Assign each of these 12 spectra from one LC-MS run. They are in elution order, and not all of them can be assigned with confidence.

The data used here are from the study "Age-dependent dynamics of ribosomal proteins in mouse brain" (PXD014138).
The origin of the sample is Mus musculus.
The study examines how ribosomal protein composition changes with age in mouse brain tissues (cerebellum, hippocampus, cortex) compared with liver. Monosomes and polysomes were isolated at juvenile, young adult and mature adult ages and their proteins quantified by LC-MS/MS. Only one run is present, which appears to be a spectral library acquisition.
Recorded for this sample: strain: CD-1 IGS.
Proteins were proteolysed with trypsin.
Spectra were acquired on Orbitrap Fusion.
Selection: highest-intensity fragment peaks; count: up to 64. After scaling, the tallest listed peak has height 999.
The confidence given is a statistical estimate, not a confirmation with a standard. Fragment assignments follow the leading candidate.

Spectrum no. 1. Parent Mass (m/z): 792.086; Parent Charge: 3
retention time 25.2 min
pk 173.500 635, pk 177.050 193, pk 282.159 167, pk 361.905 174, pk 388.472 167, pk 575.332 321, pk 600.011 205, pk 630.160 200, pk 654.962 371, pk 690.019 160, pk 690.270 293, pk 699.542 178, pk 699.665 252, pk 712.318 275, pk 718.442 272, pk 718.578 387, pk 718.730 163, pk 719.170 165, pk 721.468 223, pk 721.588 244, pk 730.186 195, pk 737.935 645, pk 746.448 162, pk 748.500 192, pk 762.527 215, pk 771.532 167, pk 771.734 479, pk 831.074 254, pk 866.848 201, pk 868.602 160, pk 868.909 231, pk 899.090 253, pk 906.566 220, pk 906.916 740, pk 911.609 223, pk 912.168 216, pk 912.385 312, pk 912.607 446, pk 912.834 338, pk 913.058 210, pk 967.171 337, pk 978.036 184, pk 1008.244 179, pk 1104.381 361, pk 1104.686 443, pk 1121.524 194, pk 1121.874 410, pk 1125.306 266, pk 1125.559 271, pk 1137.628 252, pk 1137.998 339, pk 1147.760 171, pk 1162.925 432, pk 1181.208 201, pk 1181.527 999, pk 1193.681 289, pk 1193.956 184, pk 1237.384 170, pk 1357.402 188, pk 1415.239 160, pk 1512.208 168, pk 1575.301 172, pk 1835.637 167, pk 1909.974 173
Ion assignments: none
Ranked matches: no peptide assigned

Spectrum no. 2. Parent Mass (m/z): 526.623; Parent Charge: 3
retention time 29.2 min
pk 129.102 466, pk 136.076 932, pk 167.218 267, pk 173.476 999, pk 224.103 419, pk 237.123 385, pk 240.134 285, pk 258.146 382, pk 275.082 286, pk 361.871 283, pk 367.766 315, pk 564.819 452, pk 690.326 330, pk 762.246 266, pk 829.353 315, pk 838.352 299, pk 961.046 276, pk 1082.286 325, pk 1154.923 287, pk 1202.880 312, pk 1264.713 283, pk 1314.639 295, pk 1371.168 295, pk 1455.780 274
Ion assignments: none
Ranked matches: unidentified

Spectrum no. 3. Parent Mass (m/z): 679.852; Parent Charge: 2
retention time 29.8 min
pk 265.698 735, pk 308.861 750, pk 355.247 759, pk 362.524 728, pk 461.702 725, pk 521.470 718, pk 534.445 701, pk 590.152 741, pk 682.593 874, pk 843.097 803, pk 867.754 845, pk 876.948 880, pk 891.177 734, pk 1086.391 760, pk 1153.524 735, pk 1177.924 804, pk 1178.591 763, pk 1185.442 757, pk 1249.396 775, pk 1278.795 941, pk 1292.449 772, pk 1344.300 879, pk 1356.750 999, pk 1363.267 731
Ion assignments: none
Ranked matches: unassigned

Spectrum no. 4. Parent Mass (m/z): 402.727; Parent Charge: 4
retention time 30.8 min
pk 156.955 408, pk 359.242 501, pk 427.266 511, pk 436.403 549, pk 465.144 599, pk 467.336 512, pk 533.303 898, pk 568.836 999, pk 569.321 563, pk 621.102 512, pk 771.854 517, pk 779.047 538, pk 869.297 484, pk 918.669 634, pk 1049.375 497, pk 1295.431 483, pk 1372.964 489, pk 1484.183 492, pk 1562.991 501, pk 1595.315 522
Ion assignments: none
Ranked matches: unknown

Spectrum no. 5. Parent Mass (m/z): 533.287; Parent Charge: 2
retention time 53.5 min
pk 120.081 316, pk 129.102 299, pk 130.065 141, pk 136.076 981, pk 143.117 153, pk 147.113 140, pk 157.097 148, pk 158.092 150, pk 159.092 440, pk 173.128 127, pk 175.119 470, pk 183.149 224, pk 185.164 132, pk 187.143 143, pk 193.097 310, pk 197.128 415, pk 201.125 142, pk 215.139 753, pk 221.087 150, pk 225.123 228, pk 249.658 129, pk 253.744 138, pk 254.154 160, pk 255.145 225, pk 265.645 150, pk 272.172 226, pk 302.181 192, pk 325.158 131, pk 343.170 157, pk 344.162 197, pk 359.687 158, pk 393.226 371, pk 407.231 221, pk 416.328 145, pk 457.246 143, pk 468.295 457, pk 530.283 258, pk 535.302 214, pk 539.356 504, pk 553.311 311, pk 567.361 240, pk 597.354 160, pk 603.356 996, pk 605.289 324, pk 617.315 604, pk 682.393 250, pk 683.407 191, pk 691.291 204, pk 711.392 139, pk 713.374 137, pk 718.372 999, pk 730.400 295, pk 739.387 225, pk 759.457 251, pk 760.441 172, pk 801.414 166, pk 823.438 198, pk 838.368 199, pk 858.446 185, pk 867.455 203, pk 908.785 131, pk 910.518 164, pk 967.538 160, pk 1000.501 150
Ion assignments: none
Ranked matches: none found

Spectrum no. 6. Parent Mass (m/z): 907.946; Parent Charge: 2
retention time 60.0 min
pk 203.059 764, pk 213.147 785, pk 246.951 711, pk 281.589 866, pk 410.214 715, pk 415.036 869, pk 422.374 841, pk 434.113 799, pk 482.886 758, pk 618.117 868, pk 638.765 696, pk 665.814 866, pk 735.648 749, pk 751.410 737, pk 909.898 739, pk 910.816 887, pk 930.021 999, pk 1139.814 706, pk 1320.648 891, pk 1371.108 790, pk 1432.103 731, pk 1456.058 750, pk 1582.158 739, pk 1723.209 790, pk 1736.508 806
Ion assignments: none
Ranked matches: not identified

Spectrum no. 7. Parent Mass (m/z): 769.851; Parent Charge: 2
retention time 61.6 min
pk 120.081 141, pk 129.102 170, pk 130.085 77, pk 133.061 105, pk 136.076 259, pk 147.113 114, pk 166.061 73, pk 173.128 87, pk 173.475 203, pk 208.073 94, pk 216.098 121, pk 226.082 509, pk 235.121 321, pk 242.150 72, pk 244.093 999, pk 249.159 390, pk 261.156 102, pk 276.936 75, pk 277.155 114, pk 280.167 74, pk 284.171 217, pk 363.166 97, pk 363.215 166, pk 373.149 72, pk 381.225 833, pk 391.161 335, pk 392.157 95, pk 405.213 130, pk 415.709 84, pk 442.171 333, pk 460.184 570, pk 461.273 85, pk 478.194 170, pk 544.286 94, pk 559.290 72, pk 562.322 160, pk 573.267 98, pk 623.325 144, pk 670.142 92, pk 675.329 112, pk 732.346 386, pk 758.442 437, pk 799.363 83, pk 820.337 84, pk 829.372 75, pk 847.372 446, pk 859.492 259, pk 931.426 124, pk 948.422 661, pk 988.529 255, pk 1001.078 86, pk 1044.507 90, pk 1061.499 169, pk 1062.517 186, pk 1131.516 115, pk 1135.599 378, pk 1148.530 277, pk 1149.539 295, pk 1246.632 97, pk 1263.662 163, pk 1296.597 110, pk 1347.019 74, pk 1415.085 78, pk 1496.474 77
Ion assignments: none
Ranked matches: none found
Part of the spectrum fits: YIQFETPVTSINK/2 at m/z 770.41, with 147.113 is y1, 261.156 is y2, 277.155 is b2, 405.213 is b3, 461.273 is y4, 562.322 is y5, 758.442 is y7, 859.492 is y8, 988.529 is y9, 1135.599 is y10, 1263.662 is y11

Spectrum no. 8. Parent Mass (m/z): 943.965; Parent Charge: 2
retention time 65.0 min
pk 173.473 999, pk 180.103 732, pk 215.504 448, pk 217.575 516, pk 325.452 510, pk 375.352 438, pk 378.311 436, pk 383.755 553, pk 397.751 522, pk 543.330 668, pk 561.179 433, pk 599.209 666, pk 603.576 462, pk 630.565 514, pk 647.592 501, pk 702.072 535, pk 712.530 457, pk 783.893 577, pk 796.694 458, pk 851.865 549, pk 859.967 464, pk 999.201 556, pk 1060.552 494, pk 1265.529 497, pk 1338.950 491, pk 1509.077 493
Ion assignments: none
Ranked matches: no peptide assigned

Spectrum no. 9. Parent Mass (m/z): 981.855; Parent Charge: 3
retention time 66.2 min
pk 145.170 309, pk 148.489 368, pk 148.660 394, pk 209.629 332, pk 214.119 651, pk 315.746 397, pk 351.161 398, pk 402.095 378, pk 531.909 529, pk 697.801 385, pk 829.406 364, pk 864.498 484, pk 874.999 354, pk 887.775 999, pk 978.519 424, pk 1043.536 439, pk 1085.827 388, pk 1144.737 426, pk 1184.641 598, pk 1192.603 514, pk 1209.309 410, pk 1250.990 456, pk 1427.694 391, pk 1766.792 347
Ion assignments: none
Ranked matches: unidentified

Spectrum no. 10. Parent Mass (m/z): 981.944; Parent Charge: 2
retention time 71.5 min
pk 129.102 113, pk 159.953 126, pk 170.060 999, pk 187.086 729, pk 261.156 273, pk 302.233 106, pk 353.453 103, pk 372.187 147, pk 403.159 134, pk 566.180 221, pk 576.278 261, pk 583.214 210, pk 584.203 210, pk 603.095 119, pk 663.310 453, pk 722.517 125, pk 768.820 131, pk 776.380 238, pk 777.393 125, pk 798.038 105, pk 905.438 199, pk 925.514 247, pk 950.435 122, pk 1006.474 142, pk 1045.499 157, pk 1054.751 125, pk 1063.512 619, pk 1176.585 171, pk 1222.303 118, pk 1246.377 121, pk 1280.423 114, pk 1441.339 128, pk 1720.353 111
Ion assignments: none
Ranked matches: unassigned

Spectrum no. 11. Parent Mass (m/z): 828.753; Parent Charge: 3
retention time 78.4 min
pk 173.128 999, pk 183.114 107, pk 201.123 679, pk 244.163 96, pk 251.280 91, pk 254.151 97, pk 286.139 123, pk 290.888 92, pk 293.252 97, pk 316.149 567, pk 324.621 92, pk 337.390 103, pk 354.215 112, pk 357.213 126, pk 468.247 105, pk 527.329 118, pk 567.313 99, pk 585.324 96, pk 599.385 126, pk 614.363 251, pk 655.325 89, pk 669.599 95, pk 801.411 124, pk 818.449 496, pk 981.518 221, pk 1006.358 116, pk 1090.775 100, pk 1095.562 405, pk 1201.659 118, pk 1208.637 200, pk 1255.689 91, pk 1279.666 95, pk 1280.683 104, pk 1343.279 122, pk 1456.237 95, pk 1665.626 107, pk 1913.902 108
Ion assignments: none
Ranked matches: no peptide assigned

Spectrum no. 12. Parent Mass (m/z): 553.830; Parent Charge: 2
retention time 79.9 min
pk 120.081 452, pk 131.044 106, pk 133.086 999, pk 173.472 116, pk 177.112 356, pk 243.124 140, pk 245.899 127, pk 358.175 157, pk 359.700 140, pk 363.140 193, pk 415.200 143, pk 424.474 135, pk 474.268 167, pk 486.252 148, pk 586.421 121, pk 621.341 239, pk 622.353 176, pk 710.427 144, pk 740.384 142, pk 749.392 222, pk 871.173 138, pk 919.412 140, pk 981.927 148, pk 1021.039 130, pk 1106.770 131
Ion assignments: none
Ranked matches: no peptide assigned